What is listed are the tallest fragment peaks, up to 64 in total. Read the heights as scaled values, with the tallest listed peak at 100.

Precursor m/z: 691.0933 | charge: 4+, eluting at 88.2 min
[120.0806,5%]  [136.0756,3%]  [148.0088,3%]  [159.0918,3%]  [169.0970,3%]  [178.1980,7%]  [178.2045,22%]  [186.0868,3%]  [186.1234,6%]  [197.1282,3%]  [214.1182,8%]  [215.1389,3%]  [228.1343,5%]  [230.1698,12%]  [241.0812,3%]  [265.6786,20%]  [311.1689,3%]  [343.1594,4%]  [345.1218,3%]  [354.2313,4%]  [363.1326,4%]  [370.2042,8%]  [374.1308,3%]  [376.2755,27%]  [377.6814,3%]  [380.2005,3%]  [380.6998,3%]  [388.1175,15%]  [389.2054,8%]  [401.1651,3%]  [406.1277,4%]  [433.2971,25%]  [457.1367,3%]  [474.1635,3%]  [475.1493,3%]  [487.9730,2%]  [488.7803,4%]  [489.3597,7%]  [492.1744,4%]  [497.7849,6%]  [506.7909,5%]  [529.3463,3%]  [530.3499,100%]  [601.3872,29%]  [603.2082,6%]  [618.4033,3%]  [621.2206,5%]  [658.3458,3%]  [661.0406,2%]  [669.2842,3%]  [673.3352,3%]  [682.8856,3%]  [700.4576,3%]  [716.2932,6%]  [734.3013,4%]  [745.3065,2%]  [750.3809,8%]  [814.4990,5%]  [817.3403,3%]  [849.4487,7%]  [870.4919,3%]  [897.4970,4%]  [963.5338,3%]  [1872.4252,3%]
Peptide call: EEM[+15.9949]SQLTGQNSGDVNVEINVAPGK[+229.1629] - 0.90
PTMs: oxidation on M3 and a TMT 6/10/11-plex tag on K24 | Calculated mass: 2760.3439 Da | Mass error: +0.1 ppm | Explained intensity: 67% | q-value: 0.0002 | From protein: Keratin, type I cytoskeletal 9 (KRT9, P35527) | Residues: 294-317 | Taxon: Homo sapiens | Residues the ladder does not order: E1-M3, S4-Q5, T7-I18
Assigned peaks: 530.3499 (y3) | 601.3872 (y4) | 376.2755 (y1) | 433.2971 (y2) | 265.6786 (y3++) | 388.1175 (b3-H2O) | 230.1698 (cleaved tag) | 214.1182 (int. VN) | 603.2082 (b5-H2O) | 716.2932 (b6-H2O) | 186.1234 (int. VN-CO) | 814.4990 (y6) | 621.2206 (b5) | 228.1343 (int. IN) | 734.3013 (b6) | 363.1326 (int. M[+15.9949]SQ) | 492.1744 (int. EM[+15.9949]SQ) | 343.1594 (int. NVE) | 406.1277 (b3) | 700.4576 (y5) | 241.0812 (b2-H2O) | 169.0970 (int. AP) | 186.0868 (int. GQ) | 197.1282 (int. LT-H2O) | 374.1308 (int. NSGD) | 215.1389 (int. LT) | 475.1493 (b4-H2O) | 345.1218 (int. M[+15.9949]SQ-H2O) | 817.3403 (b7-H2O)

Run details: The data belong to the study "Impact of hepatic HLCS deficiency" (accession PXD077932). Biological source: Mus musculus. Conditions of this sample: run type: fraction series; material: liver; genotype: Hlcs floxed; time: 24 h fasted; tmt mix: eGFP-injected control and iCre-injected Hlcs liver knockout; fraction: 12. Protein digestion was performed with trypsin. Tandem mass spectra were obtained on Orbitrap Fusion Lumos by means of HCD fragmentation.